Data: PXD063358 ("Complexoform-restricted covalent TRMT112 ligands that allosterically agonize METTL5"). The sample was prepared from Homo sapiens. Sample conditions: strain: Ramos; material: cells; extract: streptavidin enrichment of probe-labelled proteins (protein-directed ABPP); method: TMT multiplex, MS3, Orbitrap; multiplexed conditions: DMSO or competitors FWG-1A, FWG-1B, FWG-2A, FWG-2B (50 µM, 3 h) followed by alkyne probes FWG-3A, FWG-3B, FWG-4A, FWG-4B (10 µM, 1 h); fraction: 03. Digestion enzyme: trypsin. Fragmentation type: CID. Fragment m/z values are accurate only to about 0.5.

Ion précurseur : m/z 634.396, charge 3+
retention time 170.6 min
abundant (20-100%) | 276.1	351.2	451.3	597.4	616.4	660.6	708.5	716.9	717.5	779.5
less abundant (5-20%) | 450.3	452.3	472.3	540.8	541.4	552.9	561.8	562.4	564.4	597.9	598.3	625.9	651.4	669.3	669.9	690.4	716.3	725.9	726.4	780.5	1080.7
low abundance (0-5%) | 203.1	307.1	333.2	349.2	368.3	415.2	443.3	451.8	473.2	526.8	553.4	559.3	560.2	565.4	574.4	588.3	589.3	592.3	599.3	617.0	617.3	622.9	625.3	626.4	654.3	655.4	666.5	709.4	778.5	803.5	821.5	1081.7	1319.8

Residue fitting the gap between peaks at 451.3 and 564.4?
A residue mass of 113.1, that of leucine or isoleucine (L/I), matches the observed gap of 113.1.

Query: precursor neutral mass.
1900.166 Da. Working: subtract the proton mass 1.00728 from the m/z, then multiply by 3.

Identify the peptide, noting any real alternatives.
(+304.21)-LTFIPGFIGSLK(+304.21)
Match confidence: 99%

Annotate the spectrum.
y1 (451.3) | b7^2+ (540.8) | y8-18^2+ (552.9) | y8^2+ (561.8) | y2 (564.4) | y2 M+1 (565.4) | b8^2+ (597.4) | b9-18^2+ (617.0) | b9^2+ (625.9) | y3 (651.4) | b10-18^2+ (660.6) | b3 (666.5) | b10^2+ (669.3) | y4-18 (690.4) | y4 (708.5) | y4 M+1 (709.4) | b11-18^2+ (716.9) | b11^2+ (725.9) | b4 (779.5) | b4 M+1 (780.5) | y5-18 (803.5) | y5 (821.5) | b7 (1080.7) | b7 M+1 (1081.7) | b10-18 (1319.8)

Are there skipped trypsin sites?
There are none.

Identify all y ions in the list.
y1, y2, y3, y4, y5 and y8.